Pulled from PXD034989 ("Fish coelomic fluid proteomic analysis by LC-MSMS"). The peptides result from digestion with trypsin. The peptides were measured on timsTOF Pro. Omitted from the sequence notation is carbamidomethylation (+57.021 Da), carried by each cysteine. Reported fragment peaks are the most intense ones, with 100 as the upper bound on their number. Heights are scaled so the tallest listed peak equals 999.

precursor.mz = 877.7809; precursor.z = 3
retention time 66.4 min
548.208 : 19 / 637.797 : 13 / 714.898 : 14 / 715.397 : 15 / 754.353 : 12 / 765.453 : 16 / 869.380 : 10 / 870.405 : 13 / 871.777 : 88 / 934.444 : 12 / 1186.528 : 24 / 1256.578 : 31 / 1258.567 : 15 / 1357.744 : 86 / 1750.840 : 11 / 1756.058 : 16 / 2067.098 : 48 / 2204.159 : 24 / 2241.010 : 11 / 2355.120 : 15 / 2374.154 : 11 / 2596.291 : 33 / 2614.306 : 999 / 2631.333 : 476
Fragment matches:
  765.453 y6
  1357.744 y12
  714.898 y13++ +A
  2067.098 y18
  2204.159 y19 +H
  637.797 b11++
  548.208 b5-NH3
  1186.528 b10-NH3
  1256.578 b11-H2O
  2355.120 b21-NH3
  871.777 precursor-H2O+++
  2631.333 precursor
  715.397 y13++ 13C
Plausible peptides:
1. QPDSHPIQWNAPASSHITQYILK (prob. 60%)
2. none of these (prob. 40%)
Observed mass: 2630.321 Da